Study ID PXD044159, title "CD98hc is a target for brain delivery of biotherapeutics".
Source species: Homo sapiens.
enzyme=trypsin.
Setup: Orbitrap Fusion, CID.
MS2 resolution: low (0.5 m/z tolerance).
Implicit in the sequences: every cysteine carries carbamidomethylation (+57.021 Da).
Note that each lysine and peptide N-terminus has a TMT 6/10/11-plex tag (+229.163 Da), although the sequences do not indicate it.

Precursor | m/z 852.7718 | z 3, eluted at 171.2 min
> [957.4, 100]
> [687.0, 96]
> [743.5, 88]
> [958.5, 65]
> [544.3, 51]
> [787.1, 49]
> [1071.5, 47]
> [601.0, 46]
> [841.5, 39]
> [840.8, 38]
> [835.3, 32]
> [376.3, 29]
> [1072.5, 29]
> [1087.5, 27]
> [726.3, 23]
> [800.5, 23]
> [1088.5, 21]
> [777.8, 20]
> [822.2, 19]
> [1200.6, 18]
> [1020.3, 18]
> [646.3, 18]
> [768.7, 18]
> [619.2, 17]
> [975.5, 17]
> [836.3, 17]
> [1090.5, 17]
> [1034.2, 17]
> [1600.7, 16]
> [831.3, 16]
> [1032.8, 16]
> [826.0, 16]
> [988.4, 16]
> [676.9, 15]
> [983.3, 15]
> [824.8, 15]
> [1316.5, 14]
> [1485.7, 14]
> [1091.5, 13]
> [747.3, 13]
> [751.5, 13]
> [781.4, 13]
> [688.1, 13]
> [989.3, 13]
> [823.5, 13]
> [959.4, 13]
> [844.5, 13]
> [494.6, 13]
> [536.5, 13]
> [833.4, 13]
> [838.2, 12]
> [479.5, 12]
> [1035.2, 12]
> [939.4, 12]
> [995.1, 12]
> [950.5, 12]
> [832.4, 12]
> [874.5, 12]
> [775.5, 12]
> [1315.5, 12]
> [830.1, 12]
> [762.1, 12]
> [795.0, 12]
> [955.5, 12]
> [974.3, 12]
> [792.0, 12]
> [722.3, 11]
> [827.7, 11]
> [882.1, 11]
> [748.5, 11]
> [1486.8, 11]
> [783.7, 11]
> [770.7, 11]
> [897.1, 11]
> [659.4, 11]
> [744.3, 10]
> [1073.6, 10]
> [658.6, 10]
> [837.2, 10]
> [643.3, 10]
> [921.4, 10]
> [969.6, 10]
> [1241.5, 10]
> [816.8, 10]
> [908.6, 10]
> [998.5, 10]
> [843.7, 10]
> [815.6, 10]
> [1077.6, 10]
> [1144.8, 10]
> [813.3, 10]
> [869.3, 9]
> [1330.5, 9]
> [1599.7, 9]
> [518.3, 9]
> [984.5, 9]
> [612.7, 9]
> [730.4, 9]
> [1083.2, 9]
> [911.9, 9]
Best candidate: ANDITDEVLDGLNPIQTDVER (confidence 99%)
Calculated monoisotopic mass: 2555.2918 Da
Precursor error: +0.7 ppm
Explained intensity: 43%
Cleavages seen: 12 of 20
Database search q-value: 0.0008
Observed mass: 2555.294 Da
Residues the ladder does not order: A1-I4, T5-E7, P14-I15, V19-R21
Fragment matches: [(957.4, "y(8)"), (687.0, "b(11) 2+"), (743.5, "b(12) 2+"), (958.5, "y(8) isotope"), (544.3, "b(8) 2+"), (1071.5, "y(9)"), (601.0, "b(9) 2+"), (1072.5, "y(9) isotope"), (1087.5, "b(8)"), (726.3, "b(5)-H2O or y(13)-H2O 2+"), (800.5, "b(13) 2+"), (1088.5, "b(8) isotope"), (1200.6, "b(9)"), (619.2, "y(5)"), (988.4, "b(7)"), (1485.7, "b(12)"), (747.3, "y(6)"), (939.4, "y(8)-H2O"), (1315.5, "b(10)"), (1486.8, "b(12) isotope"), (658.6, "b(10) 2+"), (643.3, "b(4)"), (969.6, "b(16) 2+"), (1241.5, "y(11)"), (1077.6, "b(18) 2+"), (1599.7, "b(13)"), (518.3, "y(4)")]